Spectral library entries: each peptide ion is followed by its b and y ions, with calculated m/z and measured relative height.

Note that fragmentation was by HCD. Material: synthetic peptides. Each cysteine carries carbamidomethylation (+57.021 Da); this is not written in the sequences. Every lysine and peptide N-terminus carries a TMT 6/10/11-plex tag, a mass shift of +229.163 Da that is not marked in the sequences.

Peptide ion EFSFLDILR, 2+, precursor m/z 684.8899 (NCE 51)
```
moz = 175.119, rel_int = 100.0, id = y1
moz = 288.203, rel_int = 13.0, id = y2
moz = 359.213, rel_int = 58.0, id = b1
moz = 401.287, rel_int = 37.0, id = y3
moz = 506.281, rel_int = 31.0, id = b2
moz = 516.314, rel_int = 3.0, id = y4
moz = 593.313, rel_int = 51.0, id = b3
moz = 629.398, rel_int = 1.0, id = y5
moz = 740.382, rel_int = 19.0, id = b4
moz = 853.466, rel_int = 3.0, id = b5
moz = 863.499, rel_int = 1.0, id = y7
moz = 968.493, rel_int = 10.0, id = b6
moz = 1010.567, rel_int = 1.0, id = y8
```

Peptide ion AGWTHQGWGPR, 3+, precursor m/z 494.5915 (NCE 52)
```
moz = 175.119, rel_int = 26.0, id = y1
moz = 272.172, rel_int = 10.0, id = y2
moz = 301.207, rel_int = 51.0, id = b1
moz = 329.193, rel_int = 17.0, id = y3
moz = 358.229, rel_int = 100.0, id = b2
moz = 515.273, rel_int = 3.0, id = y4
moz = 544.308, rel_int = 30.0, id = b3
moz = 572.294, rel_int = 14.0, id = y5
moz = 645.356, rel_int = 9.0, id = b4
moz = 700.353, rel_int = 7.0, id = y6
moz = 837.411, rel_int = 1.0, id = y7
```

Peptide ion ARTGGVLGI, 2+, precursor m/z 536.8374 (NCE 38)
```
moz = 132.102, rel_int = 29.3, id = y1
moz = 189.123, rel_int = 72.0, id = y2
moz = 301.207, rel_int = 4.0, id = b1
moz = 302.207, rel_int = 18.7, id = y3
moz = 308.192, rel_int = 6.7, id = b4++
moz = 336.703, rel_int = 24.0, id = b5++
moz = 386.237, rel_int = 61.3, id = b6++
moz = 442.779, rel_int = 100.0, id = b7++
moz = 471.290, rel_int = 93.3, id = b8++
moz = 672.399, rel_int = 12.0, id = b5
moz = 771.467, rel_int = 64.0, id = b6
moz = 772.468, rel_int = 5.3, id = y8
moz = 884.552, rel_int = 26.7, id = b7
moz = 941.573, rel_int = 24.0, id = b8
```

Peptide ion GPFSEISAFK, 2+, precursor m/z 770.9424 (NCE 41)
```
moz = 287.192, rel_int = 57.0, id = b1
moz = 376.276, rel_int = 55.0, id = y1
moz = 384.244, rel_int = 7.0, id = b2
moz = 523.344, rel_int = 41.0, id = y2
moz = 531.313, rel_int = 26.0, id = b3
moz = 594.381, rel_int = 29.0, id = y3
moz = 618.345, rel_int = 35.0, id = b4
moz = 681.413, rel_int = 55.0, id = y4
moz = 747.387, rel_int = 100.0, id = b5
moz = 794.497, rel_int = 23.0, id = y5
moz = 860.472, rel_int = 34.0, id = b6
moz = 923.540, rel_int = 9.0, id = y6
moz = 947.504, rel_int = 36.0, id = b7
moz = 1010.572, rel_int = 13.0, id = y7
moz = 1018.541, rel_int = 16.0, id = b8
moz = 1157.640, rel_int = 3.0, id = y8
moz = 1165.609, rel_int = 8.0, id = b9
moz = 1254.693, rel_int = 8.0, id = y9
```

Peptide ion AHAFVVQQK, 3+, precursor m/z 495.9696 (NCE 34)
```
moz = 219.637, rel_int = 16.0, id = b2++
moz = 255.155, rel_int = 44.0, id = b3++
moz = 301.207, rel_int = 4.0, id = b1
moz = 316.700, rel_int = 3.0, id = y3++
moz = 328.690, rel_int = 100.0, id = b4++
moz = 376.276, rel_int = 46.0, id = y1
moz = 378.224, rel_int = 48.0, id = b5++
moz = 427.758, rel_int = 5.0, id = b6++
moz = 438.266, rel_int = 26.0, id = b2
moz = 504.334, rel_int = 71.0, id = y2
moz = 509.303, rel_int = 59.0, id = b3
moz = 593.351, rel_int = 14.0, id = y8++
moz = 632.393, rel_int = 59.0, id = y3
moz = 656.372, rel_int = 55.0, id = b4
moz = 731.461, rel_int = 27.0, id = y4
moz = 755.440, rel_int = 30.0, id = b5
moz = 830.530, rel_int = 3.0, id = y5
moz = 854.509, rel_int = 11.0, id = b6
```